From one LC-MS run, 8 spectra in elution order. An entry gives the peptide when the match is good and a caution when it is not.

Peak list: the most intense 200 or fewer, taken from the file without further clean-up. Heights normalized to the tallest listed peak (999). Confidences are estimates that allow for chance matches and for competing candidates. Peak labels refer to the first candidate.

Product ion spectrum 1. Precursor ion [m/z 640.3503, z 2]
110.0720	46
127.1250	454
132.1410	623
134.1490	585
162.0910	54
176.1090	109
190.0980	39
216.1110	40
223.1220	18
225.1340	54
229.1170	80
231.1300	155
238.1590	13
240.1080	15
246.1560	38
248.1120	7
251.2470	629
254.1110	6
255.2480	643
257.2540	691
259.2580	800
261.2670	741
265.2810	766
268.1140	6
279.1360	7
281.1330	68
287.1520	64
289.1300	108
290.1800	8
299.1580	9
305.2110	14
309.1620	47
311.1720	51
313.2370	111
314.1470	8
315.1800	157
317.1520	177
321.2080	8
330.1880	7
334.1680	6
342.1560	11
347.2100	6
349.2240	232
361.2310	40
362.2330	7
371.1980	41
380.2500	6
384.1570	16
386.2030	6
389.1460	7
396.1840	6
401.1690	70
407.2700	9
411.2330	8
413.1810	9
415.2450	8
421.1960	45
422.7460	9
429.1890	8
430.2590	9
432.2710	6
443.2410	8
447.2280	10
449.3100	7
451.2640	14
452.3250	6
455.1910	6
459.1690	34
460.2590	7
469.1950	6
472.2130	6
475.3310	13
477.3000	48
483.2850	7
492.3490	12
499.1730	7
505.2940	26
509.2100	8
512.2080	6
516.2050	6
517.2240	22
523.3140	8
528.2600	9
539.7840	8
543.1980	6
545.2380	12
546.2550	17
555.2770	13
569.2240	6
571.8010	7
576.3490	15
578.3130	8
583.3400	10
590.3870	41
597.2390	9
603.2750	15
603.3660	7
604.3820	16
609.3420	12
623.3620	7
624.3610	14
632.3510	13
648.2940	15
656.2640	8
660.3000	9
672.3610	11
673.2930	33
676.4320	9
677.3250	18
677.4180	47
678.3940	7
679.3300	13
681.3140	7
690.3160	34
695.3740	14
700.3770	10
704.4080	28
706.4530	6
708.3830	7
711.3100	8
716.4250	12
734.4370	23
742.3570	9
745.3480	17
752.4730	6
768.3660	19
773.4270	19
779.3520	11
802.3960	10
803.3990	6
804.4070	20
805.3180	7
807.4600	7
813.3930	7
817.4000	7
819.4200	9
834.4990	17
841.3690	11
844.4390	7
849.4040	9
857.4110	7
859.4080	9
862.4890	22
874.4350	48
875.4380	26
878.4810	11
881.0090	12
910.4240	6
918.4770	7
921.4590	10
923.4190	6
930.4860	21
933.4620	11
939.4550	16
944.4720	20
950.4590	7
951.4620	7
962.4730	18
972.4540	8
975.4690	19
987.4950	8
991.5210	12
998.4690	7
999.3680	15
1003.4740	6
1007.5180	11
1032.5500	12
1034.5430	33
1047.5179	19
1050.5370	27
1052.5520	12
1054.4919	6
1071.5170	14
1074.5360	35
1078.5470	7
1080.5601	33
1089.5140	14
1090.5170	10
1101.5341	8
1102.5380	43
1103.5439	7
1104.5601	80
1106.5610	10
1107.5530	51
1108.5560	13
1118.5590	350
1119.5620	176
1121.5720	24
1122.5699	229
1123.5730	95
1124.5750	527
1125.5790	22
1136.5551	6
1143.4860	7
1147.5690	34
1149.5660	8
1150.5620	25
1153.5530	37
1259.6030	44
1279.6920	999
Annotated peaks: 546.2550 -> y4; 603.2750 -> y5; 690.3160 -> y6; 874.4350 -> y8; 477.3000 -> b2; 590.3870 -> b3; 677.4180 -> b4; 734.4370 -> b5; 862.4890 -> b6; 528.2600 -> y4-H2O; 673.2930 -> y6-NH3; 857.4110 -> y8-NH3; 716.4250 -> b5-H2O; 449.3100 -> a2; 834.4990 -> a6; 1279.6920 -> parent; 127.1250 -> reporter; 132.1410 -> reporter; 134.1490 -> reporter; 875.4380 -> y8 isotope
Top hit: [TMTpro]-TALSGQQDR (prob. 0.90)
Mods: a TMTpro tag on the N-terminus
Backbone bonds with an ion: 6 of 8
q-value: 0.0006
Order not fixed by the main ion series: Q7-R9

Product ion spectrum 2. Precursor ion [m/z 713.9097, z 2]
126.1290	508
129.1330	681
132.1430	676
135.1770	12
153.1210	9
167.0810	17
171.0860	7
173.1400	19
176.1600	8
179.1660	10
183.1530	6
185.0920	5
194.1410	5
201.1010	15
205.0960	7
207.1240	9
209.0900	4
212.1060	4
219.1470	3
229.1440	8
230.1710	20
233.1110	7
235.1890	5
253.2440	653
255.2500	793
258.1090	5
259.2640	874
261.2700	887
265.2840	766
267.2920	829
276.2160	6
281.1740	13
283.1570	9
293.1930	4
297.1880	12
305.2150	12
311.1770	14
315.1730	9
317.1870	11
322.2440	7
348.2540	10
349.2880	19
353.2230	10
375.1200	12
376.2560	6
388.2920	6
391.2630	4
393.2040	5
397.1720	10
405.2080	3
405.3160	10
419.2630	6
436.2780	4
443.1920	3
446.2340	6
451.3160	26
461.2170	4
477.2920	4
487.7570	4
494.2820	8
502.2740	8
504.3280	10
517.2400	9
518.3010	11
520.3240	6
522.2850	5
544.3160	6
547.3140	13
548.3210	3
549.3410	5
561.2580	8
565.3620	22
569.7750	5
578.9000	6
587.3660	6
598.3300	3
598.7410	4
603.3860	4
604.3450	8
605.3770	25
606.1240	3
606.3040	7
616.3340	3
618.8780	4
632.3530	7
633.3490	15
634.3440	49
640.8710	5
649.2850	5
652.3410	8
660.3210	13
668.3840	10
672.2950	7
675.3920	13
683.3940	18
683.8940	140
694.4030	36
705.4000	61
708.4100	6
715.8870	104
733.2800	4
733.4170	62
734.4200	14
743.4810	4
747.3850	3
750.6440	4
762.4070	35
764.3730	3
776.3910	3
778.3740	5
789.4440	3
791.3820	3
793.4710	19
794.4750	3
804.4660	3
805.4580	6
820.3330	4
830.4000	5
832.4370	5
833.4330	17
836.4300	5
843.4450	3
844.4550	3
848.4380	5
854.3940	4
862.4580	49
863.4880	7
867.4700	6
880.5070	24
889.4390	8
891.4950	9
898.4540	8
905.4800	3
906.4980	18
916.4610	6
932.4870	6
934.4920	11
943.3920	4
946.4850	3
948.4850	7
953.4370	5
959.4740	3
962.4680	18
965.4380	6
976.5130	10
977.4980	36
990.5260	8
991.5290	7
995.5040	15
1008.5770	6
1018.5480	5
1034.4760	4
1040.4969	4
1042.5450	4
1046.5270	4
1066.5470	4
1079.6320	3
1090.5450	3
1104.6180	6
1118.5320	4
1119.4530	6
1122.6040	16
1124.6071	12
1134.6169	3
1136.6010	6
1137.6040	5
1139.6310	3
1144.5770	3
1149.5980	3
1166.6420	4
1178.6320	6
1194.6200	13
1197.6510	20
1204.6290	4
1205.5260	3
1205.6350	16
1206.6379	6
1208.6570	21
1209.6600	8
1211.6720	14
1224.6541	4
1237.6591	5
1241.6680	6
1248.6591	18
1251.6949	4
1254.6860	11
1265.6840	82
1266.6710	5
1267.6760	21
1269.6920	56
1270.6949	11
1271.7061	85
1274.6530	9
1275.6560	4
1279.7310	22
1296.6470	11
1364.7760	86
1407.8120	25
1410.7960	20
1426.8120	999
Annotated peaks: 451.3160 -> y1; 565.3620 -> y2; 694.4030 -> y3; 793.4710 -> y4; 880.5070 -> y5; 1008.5770 -> y6; 419.2630 -> b1; 547.3140 -> b2; 634.3440 -> b3; 733.4170 -> b4; 862.4580 -> b5; 976.5130 -> b6; 863.4880 -> y5-NH3; 616.3340 -> b3-H2O; 959.4740 -> b6-NH3; 391.2630 -> a1; 705.4000 -> parent-NH3++; 1426.8120 -> parent; 305.2150 -> tag ion; 126.1290 -> reporter; 129.1330 -> reporter; 132.1430 -> reporter; 548.3210 -> b2 isotope; 734.4200 -> b4 isotope; 794.4750 -> y4 isotope
Top hit: [TMTpro]-NQSVENK[TMTpro] (prob. 0.90)
Mods: a TMTpro tag on the N-terminus and a TMTpro tag on K7
Backbone bonds with an ion: 6 of 6
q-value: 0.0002
Order not fixed by the main ion series: none

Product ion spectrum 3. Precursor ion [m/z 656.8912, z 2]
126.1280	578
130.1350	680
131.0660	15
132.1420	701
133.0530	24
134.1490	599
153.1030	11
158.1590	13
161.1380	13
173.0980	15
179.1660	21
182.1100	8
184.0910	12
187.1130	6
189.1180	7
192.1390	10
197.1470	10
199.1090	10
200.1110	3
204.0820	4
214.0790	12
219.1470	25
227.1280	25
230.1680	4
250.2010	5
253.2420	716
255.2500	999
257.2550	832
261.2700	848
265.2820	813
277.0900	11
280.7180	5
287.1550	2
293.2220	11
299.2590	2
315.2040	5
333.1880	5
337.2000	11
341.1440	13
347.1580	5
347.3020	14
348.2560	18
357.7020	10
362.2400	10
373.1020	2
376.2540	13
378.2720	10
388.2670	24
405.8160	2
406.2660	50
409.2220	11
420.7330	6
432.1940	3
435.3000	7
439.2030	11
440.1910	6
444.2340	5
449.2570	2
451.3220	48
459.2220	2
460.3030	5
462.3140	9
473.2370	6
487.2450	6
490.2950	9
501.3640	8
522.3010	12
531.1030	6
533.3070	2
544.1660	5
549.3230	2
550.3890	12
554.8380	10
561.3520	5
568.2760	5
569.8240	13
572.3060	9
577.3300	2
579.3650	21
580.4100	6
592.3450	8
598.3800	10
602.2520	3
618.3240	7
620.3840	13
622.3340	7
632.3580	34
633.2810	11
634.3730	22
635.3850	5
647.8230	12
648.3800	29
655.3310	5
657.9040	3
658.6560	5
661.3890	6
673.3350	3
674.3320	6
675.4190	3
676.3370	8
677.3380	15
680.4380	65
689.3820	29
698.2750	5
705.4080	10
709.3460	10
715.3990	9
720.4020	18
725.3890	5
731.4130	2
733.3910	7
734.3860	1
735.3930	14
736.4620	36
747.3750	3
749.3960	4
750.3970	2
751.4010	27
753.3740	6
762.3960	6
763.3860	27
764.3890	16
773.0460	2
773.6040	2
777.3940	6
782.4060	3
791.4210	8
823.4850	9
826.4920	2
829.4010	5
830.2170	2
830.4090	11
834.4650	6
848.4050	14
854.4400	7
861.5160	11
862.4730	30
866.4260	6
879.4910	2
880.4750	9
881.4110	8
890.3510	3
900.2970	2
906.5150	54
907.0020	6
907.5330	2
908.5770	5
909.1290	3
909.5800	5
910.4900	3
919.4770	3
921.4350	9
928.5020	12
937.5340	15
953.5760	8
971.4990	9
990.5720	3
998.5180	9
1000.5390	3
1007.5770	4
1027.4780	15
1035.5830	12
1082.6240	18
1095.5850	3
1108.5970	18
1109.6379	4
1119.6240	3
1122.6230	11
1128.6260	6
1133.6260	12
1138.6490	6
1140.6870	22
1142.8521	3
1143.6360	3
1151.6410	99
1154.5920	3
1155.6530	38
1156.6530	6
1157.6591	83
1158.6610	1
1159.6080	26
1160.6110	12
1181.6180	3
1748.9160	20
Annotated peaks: 451.3220 -> y1; 550.3890 -> y2; 736.4620 -> y4; 823.4850 -> y5; 937.5340 -> y7; 376.2540 -> b1; 490.2950 -> b3; 577.3300 -> b4; 763.3860 -> b6; 862.4730 -> b7; 348.2560 -> a1; 834.4650 -> a7; 648.3800 -> parent-NH3++; 126.1280 -> reporter; 130.1350 -> reporter; 132.1420 -> reporter; 134.1490 -> reporter; 764.3890 -> b6 isotope
Top hit: [TMTpro]-AGGSGEVK[TMTpro] (prob. 0.90)
Mods: a TMTpro tag on the N-terminus and a TMTpro tag on K8
Backbone bonds with an ion: 5 of 7
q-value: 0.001
Organism: Cricetulus griseus
Order not fixed by the main ion series: G5-E6

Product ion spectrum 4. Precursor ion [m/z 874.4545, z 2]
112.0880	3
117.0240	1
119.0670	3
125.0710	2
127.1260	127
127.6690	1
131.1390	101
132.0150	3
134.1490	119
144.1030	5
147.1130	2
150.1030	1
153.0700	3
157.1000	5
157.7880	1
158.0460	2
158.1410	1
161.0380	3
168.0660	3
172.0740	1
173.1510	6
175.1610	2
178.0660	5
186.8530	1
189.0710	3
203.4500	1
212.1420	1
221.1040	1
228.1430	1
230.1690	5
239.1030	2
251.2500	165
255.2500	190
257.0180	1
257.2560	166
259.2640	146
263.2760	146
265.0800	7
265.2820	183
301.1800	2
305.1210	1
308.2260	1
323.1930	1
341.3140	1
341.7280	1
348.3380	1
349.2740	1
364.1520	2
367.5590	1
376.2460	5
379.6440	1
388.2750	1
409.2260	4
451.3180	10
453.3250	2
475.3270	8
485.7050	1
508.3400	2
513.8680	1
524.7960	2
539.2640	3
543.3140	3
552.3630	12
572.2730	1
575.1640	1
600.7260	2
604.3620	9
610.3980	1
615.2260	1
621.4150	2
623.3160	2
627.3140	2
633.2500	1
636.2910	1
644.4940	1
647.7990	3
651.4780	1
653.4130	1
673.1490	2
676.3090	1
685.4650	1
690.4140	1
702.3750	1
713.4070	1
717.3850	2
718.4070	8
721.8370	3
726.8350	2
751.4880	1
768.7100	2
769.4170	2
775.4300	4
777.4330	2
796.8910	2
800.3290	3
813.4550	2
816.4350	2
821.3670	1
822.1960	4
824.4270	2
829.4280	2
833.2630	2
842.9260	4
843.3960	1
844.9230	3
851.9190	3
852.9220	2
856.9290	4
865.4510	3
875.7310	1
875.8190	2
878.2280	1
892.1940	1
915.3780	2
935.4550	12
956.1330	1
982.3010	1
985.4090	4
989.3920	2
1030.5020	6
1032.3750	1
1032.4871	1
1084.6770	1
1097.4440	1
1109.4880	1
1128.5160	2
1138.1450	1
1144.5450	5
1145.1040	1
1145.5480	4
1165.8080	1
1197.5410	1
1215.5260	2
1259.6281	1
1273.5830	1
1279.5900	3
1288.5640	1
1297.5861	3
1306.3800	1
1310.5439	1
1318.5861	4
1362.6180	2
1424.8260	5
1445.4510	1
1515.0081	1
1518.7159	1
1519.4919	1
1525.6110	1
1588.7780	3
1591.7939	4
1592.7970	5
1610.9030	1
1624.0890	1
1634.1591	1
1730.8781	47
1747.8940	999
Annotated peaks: 451.3180 -> y1; 552.3630 -> y2; 653.4130 -> y3; 813.4550 -> y4; 1030.5020 -> y6; 1144.5450 -> y7; 1273.5830 -> y8; 376.2460 -> b1; 475.3270 -> b2; 604.3620 -> b3; 718.4070 -> b4; 775.4300 -> b5; 935.4550 -> b6; 1297.5861 -> b9; 1279.5900 -> b9-H2O; 690.4140 -> a4; 865.4510 -> parent-H2O++; 1747.8940 -> parent; 127.1260 -> reporter; 131.1390 -> reporter; 134.1490 -> reporter; 1145.5480 -> y7 isotope
Top hit: [TMTpro]-AVENGC[Carbamidomethyl]C[Carbamidomethyl]TTK[TMTpro] (prob. 0.60)

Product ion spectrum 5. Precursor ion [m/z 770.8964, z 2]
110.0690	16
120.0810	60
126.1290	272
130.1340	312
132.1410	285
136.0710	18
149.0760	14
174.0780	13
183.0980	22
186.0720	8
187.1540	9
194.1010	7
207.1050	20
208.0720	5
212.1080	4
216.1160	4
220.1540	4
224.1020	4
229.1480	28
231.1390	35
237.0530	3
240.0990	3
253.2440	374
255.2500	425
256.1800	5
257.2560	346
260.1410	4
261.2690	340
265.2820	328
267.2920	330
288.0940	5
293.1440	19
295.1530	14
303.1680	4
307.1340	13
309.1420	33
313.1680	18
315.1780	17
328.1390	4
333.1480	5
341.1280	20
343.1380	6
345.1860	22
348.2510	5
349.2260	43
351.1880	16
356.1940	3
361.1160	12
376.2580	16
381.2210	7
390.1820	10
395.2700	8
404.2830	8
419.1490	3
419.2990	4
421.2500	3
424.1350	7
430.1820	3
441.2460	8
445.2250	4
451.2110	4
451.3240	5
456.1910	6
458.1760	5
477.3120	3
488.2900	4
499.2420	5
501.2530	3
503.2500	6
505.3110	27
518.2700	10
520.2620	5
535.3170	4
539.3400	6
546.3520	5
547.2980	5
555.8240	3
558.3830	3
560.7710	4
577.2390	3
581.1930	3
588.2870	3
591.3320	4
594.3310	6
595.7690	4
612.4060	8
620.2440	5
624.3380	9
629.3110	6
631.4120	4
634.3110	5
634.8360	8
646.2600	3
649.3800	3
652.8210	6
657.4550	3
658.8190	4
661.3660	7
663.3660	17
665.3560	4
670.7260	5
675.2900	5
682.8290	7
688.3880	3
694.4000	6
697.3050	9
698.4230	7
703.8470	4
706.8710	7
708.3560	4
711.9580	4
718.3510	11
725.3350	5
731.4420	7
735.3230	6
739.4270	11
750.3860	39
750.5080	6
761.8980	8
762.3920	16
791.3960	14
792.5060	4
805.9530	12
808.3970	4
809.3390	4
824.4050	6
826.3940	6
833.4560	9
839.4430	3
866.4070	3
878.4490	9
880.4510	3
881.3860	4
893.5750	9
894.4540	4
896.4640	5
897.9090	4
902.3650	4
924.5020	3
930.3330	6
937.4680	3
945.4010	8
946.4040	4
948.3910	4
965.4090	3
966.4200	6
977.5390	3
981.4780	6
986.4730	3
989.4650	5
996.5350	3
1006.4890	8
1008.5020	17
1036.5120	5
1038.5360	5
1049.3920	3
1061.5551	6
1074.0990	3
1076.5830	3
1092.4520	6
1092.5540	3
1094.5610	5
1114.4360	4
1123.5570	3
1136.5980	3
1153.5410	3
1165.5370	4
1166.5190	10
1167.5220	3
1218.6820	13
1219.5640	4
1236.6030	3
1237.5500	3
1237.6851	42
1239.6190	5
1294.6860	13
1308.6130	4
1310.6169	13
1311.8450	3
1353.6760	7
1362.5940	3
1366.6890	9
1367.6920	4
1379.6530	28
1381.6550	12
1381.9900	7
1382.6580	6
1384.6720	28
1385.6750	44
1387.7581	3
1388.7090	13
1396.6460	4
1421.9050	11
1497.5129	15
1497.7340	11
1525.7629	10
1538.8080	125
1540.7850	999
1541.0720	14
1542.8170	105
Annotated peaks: 421.2500 -> y3; 663.3660 -> y5; 1036.5120 -> y8; 1165.5370 -> y9; 376.2580 -> b1; 750.3860 -> b4; 878.4490 -> b5; 1006.4890 -> b6; 1366.6890 -> b9; 518.2700 -> y4-NH3; 989.4650 -> b6-NH3; 348.2510 -> a1; 591.3320 -> a3; 761.8980 -> parent-H2O++; 762.3920 -> parent-NH3++; 1540.7850 -> parent; 120.0810 -> immonium F; 126.1290 -> reporter; 130.1340 -> reporter; 132.1410 -> reporter; 1367.6920 -> b9 isotope
Top hit: [TMTpro]-AENMQQNFVR (prob. 0.90)
Mods: a TMTpro tag on the N-terminus
Backbone bonds with an ion: 7 of 9
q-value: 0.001
Organism: Cricetulus griseus
Order not fixed by the main ion series: N3-M4, F8-V9

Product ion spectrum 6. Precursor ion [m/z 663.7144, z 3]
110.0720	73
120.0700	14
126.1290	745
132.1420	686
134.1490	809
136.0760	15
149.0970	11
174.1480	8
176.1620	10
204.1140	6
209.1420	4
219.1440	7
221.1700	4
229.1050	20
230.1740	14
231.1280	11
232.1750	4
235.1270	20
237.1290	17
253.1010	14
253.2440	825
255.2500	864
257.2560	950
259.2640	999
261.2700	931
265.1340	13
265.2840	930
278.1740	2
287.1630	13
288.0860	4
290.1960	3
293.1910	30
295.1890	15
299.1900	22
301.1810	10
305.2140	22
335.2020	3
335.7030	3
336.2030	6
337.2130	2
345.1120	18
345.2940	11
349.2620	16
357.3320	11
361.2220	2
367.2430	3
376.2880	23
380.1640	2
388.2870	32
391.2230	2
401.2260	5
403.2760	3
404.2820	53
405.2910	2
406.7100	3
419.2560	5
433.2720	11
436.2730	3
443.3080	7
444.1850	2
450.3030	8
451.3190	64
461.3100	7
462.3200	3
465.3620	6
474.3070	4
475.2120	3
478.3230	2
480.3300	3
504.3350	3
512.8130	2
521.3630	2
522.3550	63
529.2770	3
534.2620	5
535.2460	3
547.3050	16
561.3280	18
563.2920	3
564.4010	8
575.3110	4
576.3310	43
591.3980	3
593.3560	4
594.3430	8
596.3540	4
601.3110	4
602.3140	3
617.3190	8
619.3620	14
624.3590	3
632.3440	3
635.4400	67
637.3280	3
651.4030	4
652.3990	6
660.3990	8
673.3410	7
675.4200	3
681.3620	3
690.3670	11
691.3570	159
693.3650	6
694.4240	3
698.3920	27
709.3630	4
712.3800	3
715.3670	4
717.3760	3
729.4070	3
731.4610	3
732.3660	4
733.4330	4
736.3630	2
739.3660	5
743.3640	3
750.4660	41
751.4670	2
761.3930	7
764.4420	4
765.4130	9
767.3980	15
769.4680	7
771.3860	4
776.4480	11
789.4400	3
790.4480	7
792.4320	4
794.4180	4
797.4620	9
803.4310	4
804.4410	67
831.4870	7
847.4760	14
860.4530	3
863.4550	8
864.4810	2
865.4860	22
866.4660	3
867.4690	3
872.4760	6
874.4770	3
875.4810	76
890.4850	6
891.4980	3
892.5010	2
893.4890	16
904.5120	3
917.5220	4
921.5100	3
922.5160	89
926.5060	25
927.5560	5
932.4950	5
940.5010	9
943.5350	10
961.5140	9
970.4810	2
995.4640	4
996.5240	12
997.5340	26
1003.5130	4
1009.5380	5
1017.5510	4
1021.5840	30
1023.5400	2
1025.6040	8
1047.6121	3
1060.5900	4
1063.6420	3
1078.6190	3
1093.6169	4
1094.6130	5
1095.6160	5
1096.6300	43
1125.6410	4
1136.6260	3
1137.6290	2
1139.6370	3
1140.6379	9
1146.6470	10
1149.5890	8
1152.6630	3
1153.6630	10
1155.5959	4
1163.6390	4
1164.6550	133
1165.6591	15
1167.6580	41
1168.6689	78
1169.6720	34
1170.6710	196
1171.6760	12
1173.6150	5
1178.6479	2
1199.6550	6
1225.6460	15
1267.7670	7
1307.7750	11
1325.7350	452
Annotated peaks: 451.3190 -> y1; 522.3550 -> y2; 651.4030 -> y3; 433.2720 -> b1; 561.3280 -> b2; 698.3920 -> b3; 797.4620 -> b4; 926.5060 -> b5; 997.5340 -> b6; 1225.6460 -> b8; 681.3620 -> b3-NH3; 761.3930 -> b11-NH3++; 110.0720 -> immonium H; 305.2140 -> tag ion; 126.1290 -> reporter; 132.1420 -> reporter; 134.1490 -> reporter
Top hit: [TMTpro]-QQHVEAVELEAK[TMTpro] (prob. 0.90)
Mods: a TMTpro tag on the N-terminus and a TMTpro tag on K12
Backbone bonds with an ion: 10 of 11
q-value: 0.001
Order not fixed by the main ion series: V7-E8
Probably co-isolated: [TMTpro]-VGDDIAK[TMTpro]/2 at m/z 663.40, with 576.3310 -> b3; 635.4400 -> y3; 691.3570 -> b4; 750.4660 -> y4; 804.4410 -> b5; 875.4810 -> b6; 922.5160 -> y6

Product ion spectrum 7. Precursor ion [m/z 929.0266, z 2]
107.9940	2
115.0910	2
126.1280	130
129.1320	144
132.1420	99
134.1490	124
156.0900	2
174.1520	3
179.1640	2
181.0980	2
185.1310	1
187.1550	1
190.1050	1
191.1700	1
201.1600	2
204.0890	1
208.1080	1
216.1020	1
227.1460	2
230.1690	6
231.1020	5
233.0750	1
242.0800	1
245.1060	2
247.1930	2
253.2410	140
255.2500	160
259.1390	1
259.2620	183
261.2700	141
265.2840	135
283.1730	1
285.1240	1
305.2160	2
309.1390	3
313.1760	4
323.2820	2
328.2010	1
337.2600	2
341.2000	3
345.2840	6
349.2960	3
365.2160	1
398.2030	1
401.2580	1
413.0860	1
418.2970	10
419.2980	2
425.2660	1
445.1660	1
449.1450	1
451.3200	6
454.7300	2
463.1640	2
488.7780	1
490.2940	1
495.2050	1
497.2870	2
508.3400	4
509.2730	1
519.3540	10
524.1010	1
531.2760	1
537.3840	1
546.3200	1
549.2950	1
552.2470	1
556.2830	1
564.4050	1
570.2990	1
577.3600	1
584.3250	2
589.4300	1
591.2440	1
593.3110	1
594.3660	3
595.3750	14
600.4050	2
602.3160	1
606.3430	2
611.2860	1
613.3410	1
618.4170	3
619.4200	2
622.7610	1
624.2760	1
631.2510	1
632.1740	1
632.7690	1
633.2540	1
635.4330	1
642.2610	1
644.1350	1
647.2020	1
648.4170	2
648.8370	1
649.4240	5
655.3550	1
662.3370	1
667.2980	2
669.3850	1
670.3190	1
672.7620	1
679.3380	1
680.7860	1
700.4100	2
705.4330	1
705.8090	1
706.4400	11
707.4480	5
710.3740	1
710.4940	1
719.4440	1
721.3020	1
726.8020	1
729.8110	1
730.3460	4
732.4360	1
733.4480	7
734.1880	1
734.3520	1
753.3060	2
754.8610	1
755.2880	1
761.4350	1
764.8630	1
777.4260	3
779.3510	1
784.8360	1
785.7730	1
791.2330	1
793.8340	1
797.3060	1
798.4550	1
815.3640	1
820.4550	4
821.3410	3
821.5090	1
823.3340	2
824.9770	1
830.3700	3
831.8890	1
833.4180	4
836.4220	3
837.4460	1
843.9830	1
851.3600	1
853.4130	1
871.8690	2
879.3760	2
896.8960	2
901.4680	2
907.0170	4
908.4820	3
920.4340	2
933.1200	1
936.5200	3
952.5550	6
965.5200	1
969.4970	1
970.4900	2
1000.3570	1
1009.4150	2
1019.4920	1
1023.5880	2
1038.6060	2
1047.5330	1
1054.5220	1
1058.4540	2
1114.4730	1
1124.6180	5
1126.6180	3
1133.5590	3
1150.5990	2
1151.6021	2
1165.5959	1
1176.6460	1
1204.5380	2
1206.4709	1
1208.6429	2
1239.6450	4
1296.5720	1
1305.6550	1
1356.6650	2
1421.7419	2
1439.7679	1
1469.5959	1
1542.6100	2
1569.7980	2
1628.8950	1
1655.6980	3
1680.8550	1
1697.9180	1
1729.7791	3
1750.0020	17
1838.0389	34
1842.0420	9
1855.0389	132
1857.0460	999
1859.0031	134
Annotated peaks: 451.3200 -> y1; 649.4240 -> y3; 706.4400 -> y4; 936.5200 -> y6; 1124.6180 -> y8; 1239.6450 -> y9; 1439.7679 -> y11; 418.2970 -> b1; 519.3540 -> b2; 618.4170 -> b3; 733.4480 -> b4; 1208.6429 -> b9; 1421.7419 -> y11-H2O; 600.4050 -> b3-H2O; 1857.0460 -> parent; 305.2160 -> tag ion; 126.1280 -> reporter; 129.1320 -> reporter; 132.1420 -> reporter; 134.1490 -> reporter; 419.2980 -> b1 isotope; 619.4200 -> b3 isotope; 707.4480 -> y4 isotope
Top hit: [TMTpro]-ITVDSTTEGPTK[TMTpro] (prob. 0.60)

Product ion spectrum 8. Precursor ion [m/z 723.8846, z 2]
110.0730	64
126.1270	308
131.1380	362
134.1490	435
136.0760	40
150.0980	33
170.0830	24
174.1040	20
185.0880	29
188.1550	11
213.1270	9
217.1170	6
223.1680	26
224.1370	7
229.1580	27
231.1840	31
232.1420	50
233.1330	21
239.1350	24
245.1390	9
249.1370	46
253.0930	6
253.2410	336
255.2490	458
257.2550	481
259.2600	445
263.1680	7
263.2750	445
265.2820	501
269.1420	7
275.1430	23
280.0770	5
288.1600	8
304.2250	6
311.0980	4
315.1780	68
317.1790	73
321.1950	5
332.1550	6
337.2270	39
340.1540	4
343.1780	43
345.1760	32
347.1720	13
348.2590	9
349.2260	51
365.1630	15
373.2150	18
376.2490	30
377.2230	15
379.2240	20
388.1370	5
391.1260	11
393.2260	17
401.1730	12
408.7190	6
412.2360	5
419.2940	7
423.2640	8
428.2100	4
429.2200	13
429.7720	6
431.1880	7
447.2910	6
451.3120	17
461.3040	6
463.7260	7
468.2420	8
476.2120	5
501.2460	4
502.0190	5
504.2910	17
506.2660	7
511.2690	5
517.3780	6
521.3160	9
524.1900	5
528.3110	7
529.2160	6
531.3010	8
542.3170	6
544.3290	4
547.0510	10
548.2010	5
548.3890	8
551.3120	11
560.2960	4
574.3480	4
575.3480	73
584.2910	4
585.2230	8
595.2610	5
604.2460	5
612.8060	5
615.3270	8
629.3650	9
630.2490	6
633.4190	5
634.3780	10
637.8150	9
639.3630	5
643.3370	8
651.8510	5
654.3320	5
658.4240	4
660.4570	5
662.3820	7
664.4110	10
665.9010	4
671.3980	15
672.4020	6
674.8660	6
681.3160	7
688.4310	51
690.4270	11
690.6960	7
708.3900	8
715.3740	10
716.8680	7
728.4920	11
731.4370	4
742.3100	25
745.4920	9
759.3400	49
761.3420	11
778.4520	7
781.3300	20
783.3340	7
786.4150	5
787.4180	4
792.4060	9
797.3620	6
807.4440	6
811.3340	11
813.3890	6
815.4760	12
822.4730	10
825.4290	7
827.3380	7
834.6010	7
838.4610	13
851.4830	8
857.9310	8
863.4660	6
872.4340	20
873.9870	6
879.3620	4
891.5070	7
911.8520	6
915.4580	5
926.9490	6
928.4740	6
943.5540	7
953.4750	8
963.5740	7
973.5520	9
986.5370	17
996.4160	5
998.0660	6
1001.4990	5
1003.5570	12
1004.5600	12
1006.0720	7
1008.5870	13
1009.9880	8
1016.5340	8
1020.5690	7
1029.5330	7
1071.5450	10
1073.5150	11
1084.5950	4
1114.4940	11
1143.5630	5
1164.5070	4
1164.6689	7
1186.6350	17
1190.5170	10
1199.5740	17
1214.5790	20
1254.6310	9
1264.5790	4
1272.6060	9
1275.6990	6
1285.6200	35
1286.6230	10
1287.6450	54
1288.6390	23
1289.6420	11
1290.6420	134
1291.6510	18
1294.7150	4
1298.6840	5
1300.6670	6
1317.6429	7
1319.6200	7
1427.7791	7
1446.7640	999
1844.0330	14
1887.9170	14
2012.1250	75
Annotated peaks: 232.1420 -> y2; 347.1720 -> y3; 476.2120 -> y4; 759.3400 -> y6; 872.4340 -> y7; 376.2490 -> b1; 447.2910 -> b2; 575.3480 -> b3; 688.4310 -> b4; 742.3100 -> y6-NH3; 428.2100 -> y7-NH3++; 671.3980 -> b4-NH3; 1254.6310 -> b9-H2O; 348.2590 -> a1; 419.2940 -> a2; 715.3740 -> parent-NH3++; 1446.7640 -> parent; 126.1270 -> reporter; 131.1380 -> reporter; 134.1490 -> reporter; 672.4020 -> b4-NH3 isotope
Top hit: [TMTpro]-AAQLPWEDGR (prob. 0.90)
Mods: a TMTpro tag on the N-terminus
Backbone bonds with an ion: 7 of 9
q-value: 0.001
Order not fixed by the main ion series: P5-W6, G9-R10

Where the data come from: organism=Cricetulus griseus. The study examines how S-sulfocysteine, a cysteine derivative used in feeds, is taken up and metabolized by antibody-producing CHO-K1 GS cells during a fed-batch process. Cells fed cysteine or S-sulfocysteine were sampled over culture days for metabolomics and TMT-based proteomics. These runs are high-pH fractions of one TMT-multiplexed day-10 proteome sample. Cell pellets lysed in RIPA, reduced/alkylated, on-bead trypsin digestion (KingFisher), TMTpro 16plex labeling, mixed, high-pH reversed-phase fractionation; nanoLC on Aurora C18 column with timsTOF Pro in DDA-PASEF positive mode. Sample details: run type: fraction series; strain: CHO-K1 GS; material: cells; extract: tryptic peptides, high pH reversed-phase fraction; fraction: fraction 2. Digestion enzyme: trypsin. Run on timsTOF Pro.